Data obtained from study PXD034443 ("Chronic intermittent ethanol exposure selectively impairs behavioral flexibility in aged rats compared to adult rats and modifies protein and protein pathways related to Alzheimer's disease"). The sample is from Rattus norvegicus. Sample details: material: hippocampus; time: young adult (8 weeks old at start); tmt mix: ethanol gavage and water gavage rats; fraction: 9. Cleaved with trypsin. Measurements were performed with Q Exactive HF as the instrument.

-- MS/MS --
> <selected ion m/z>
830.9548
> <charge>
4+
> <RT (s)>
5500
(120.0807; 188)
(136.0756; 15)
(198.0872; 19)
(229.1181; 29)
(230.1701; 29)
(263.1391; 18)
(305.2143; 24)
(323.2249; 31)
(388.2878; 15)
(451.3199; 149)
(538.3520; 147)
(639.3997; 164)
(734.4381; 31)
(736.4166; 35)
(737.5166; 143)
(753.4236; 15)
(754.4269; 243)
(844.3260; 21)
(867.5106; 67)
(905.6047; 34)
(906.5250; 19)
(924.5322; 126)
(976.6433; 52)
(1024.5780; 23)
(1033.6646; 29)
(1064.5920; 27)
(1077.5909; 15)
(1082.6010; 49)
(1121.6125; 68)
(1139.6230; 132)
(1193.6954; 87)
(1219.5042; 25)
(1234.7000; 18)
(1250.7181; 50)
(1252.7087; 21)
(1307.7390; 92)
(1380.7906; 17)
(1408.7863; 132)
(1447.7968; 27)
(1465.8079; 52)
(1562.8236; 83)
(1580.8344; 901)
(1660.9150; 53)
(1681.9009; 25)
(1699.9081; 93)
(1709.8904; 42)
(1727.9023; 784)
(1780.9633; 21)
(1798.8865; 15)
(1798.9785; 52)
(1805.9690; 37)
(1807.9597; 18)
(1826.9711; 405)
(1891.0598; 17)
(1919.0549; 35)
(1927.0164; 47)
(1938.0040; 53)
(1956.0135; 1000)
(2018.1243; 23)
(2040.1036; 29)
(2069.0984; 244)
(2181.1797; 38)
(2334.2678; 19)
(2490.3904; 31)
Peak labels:
451.3199	y1 +K(tmtpro)
538.3520	y2 +S
639.3997	y3 +T
754.4269	y4 +D
867.5106	y5 +L
924.5322	y6 +G
1082.6010	y8 +GT
1139.6230	y9 +G
1252.7087	y10 +L
737.5166	b1 +(tmtpro)-K(tmtpro)
905.6047	b3 +PA
976.6433	b4 +A
1033.6646	b5 +G
1193.6954	b6 +C(cam)
1250.7181	b7 +G
1307.7390	b8 +G
1408.7863	b9 +T
1465.8079	b10 +G
1580.8344	b11 +D
1727.9023	b12 +F
1826.9711	b13 +V
1956.0135	b14 +E
2069.0984	b15 +L
736.4166	y4-H2O
906.5250	y6-H2O
1064.5920	y8-H2O
1121.6125	y9-H2O
1234.7000	y10-H2O
1447.7968	b10-H2O
1562.8236	b11-H2O
1709.8904	b12-H2O
1938.0040	b14-H2O
1380.7906	a9
1699.9081	a12
1798.9785	a13
229.1181	internal-VE
120.0807	immonium F
305.2143	cleaved tag
Possible peptides:
- (tmtpro)-K(tmtpro)PAAGC(cam)GGTGDFVELLGGTGLDTSK(tmtpro)	99%
Modifications: a TMTpro tag on the N-terminus, a TMTpro tag on K1, carbamidomethylation on C6 and a TMTpro tag on K25 | Mass error: -0.1 ppm | Intensity explained: 90% | Source protein: Corticotropin-releasing factor-binding protein (Crhbp, P24388) | Observed mass: 3319.790 Da